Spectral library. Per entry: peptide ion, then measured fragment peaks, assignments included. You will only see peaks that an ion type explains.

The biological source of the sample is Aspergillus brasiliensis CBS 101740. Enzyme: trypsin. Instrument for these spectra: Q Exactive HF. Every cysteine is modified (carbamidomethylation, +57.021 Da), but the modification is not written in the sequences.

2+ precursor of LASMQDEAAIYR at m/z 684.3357
* 101.071|20.1 [imm Q]
* 104.053|16.9 [imm M]
* 157.133|100.0 [a2]
* 159.077|15.8 [internal-AS]
* 175.119|23.6 [y1]
* 185.128|82.2 [b2]
* 191.085|29.4 [internal-SM-28]
* 219.079|19.1 [internal-SM]
* 254.150|15.3 [b3-18]
* 272.159|56.3 [b3]
* 338.183|31.2 [y2]
* 474.231|16.5 [y8-18^2]
* 522.306|26.2 [y4]
* 593.341|31.4 [y5]
* 722.380|60.8 [y6]
* 837.411|84.7 [y7]
* 948.429|21.5 [y8-17]
* 965.476|72.8 [y8]
* 1096.503|25.2 [y9]
* 1183.530|59.2 [y10]
Estimated probability: 0.99

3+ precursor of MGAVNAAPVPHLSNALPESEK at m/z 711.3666
* 147.112|10.3 [y1]
* 186.087|18.2 [internal-NA]
* 189.069|53.9 [b2]
* 214.117|8.3 [internal-VN]
* 235.118|31.4 [internal-PH]
* 257.123|11.7 [internal-NAA]
* 260.106|100.0 [b3]
* 356.192|26.5 [internal-AVNA]
* 363.186|11.4 [y3]
* 365.217|8.4 [internal-APVP]
* 456.194|9.8 [b5-17]
* 527.230|9.2 [b6-17]
* 571.275|10.4 [y5-18]
* 589.281|63.0 [y5]
* 612.809|15.0 [y11^2]
* 652.328|16.2 [y12-18^2]
* 661.341|91.7 [y12^2]
* 759.394|29.0 [y14^2]
* 794.913|13.8 [y15^2]
* 887.448|17.1 [y8]
* 974.469|33.5 [y9]
* 1087.543|25.4 [y10]
* 1321.677|49.9 [y12]
* 1517.765|11.9 [y14]
* 1518.780|15.2 [y14 13C]
Estimated probability: 0.99

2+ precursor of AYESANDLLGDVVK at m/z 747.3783
* 129.102|8.3 [y1-18]
* 130.086|10.7 [y1-17]
* 136.076|79.5 [imm Y]
* 147.113|8.6 [y1]
* 207.112|100.0 [a2]
* 235.108|52.0 [b2]
* 246.180|12.5 [y2]
* 265.119|8.4 [internal-YE-28]
* 293.112|5.6 [internal-YE]
* 343.160|7.9 [internal-NDL]
* 345.248|7.5 [y3]
* 364.150|9.0 [b3]
* 460.274|6.2 [y4]
* 517.297|34.4 [y5]
* 630.379|22.4 [y6]
* 743.463|12.2 [y7]
* 858.486|13.0 [y8]
* 972.536|29.8 [y9]
* 1043.572|17.7 [y10]
* 1130.608|32.5 [y11]
* 1241.627|6.1 [y12-18]
* 1259.646|21.0 [y12]
Estimated probability: 0.99

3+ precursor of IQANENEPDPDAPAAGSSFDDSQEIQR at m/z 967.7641
* 213.085|39.6 [internal-PD]
* 240.134|31.0 [internal-APA]
* 242.149|31.6 [b2]
* 284.124|39.2 [internal-PDA]
* 303.177|49.5 [y2]
* 416.260|26.8 [y3]
* 425.167|33.5 [internal-PDPD]
* 545.305|18.8 [y4]
* 556.268|27.3 [b5]
* 760.391|71.4 [y6]
* 782.335|28.4 [b7-17]
* 799.362|38.7 [b7]
* 804.366|44.1 [y15^2]
* 875.426|81.6 [y7]
* 990.447|78.2 [y8]
* 1137.511|76.3 [y9]
* 1224.538|53.5 [y10]
* 1294.549|36.0 [b12]
* 1311.556|41.9 [y11]
* 1368.599|100.0 [y12]
* 1439.629|44.3 [y13]
* 1607.721|46.3 [y15]
Estimated probability: 0.99

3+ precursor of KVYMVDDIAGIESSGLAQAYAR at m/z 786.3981
* 171.113|29.5 [internal-GI]
* 175.119|33.3 [y1]
* 409.217|44.3 [y3]
* 480.261|51.5 [y4]
* 608.314|67.1 [y5]
* 679.356|84.6 [y6]
* 849.454|100.0 [y8]
* 851.400|38.3 [b7]
* 936.479|62.2 [y9]
* 1023.525|95.9 [y10]
* 1092.537|92.6 [b10]
* 1152.563|74.7 [y11]
Estimated probability: 0.99